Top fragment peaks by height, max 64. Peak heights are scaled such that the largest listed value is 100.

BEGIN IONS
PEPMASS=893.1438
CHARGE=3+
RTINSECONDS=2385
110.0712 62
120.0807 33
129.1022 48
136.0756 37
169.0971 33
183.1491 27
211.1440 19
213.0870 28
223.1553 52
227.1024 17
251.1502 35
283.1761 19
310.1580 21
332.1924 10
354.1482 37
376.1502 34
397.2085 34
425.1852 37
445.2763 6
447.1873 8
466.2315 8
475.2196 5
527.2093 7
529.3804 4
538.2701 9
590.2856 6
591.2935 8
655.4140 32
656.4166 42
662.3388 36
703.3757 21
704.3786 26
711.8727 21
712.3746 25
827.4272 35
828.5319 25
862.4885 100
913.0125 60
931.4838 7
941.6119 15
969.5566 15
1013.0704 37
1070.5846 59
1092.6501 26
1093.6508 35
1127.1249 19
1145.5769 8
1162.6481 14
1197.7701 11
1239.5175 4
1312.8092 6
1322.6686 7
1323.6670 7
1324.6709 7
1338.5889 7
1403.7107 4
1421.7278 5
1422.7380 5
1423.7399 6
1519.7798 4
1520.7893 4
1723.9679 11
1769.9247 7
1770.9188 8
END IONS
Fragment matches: y4 = 529.3804 | y7 +GIE = 828.5319 | y8 +I = 941.6119 | y10 +QK = 1197.7701 | y15 = 1723.9679 | y15++ = 862.4885 | y16++ +T = 913.0125 | y17++ +L = 969.5566 | y18++ +S = 1013.0704 | y19++ +D = 1070.5846 | y20++ +L = 1127.1249 | y21++ +A = 1162.6481 | b3 +C(+39.99)IP = 354.1482 | b4 +A = 425.1852 | b5 +L = 538.2701 | PALD internal = 397.2085 | PANED internal = 527.2093
First choice: C(+39.99)IPALDSLTPANEDQKIGIEIIKR
Reliability: 0.70
Lower-ranked matches: -
Observed mass: 2676.410 Da

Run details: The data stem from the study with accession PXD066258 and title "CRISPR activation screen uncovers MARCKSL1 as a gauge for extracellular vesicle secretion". The sample was taken from Homo sapiens. Protein digestion was performed with trypsin. Fragmentation was carried out by HCD.